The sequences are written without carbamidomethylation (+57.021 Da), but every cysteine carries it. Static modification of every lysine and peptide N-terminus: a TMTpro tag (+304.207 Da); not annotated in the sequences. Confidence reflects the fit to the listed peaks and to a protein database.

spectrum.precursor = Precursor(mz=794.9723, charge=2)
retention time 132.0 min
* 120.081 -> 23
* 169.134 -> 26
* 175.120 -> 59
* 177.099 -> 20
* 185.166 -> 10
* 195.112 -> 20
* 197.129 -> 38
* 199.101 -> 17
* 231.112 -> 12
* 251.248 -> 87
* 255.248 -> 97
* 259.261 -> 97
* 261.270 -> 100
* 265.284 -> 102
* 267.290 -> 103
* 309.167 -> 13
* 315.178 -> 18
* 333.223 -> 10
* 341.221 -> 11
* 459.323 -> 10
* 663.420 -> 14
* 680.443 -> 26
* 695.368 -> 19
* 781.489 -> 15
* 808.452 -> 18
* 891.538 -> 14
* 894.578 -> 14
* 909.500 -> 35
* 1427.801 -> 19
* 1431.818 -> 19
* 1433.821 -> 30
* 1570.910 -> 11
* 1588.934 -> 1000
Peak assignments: 120.081 = imm F; 175.120 = y1; 663.420 = y6-NH3; 680.443 = y6; 695.368 = b4; 781.489 = y7; 808.452 = b5; 894.578 = y8; 909.500 = b6; 1588.934 = precursor
Leading candidate: GGFEITPPVVLR 90%
Elemental formula: C68[13C]7H122N16[15N]2O19
Calculated mass: 1587.9309 Da
Mass error: -0.5 ppm
Share of listed intensity explained: 58%
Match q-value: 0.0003
Peptide ends: one end was not made by the enzyme

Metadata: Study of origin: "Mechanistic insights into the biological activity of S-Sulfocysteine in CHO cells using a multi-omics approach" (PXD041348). Taxon: Cricetulus griseus. Experimental condition: run type: fraction series; strain: CHO-K1 GS; material: cells; extract: tryptic peptides, high pH reversed-phase fraction; fraction: fraction 3. Proteins were subjected to digestion with trypsin. The instrument was timsTOF Pro.